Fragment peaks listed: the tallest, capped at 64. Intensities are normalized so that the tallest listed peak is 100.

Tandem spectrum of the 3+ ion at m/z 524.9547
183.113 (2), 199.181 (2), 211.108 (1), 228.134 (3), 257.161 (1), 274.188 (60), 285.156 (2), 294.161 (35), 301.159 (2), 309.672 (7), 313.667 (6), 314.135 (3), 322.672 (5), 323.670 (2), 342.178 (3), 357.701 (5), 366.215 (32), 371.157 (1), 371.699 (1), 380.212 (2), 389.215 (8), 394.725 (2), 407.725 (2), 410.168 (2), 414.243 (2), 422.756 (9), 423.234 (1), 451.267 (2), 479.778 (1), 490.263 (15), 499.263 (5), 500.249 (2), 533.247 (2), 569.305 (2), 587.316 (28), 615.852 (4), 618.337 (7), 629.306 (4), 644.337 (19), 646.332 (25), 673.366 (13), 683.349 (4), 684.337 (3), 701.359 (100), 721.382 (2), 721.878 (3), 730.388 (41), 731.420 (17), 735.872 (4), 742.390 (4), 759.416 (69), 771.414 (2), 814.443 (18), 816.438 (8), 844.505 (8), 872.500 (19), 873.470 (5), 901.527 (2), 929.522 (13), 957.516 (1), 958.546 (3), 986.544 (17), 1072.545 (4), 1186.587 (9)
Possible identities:
* INDRFLLGGPTDVR	0.99
Precursor error: +0.2 ppm; Matched intensity: 85%; Bonds covered: 12 of 13; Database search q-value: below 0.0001; Precursor neutral mass: 1571.842 Da
Identified fragments:
- 211.108: b2-NH3
- 228.134: b2
- 257.161: y2-NH3
- 274.188: y2
- 285.156: y5-H2O++
- 294.161: y5++
- 313.667: y6-H2O++
- 314.135: int. PTD
- 322.672: y6++
- 323.670: b5++
- 342.178: y7-H2O++
- 371.157: int. GPTD
- 371.699: b6-NH3++
- 380.212: b6++
- 389.215: y3
- 407.725: y8++
- 490.263: y4
- 499.263: b4
- 533.247: int. NDRF
- 569.305: y5-H2O
- 587.316: y5
- 615.852: y11++
- 618.337: a5
- 629.306: b5-NH3
- 644.337: y6
- 646.332: b5
- 673.366: y12++
- 683.349: y7-H2O
- 684.337: y7-NH3
- 701.359: y7
- 721.382: y13-H2O++
- 721.878: y13-NH3++
- 730.388: y13++
- 731.420: a6
- 742.390: b6-NH3
- 759.416: b6
- 814.443: y8
- 844.505: a7
- 872.500: b7
- 901.527: a8
- 929.522: b8
- 958.546: a9
- 986.544: b9

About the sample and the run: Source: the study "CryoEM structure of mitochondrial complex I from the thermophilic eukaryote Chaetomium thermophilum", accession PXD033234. The sample was obtained from Thermochaetoides thermophila. Conditions of this sample: material: purified mitochondrial complex I. The proteins were cleaved with trypsin. Fragmentation by HCD; spectra measured on Orbitrap Fusion Lumos.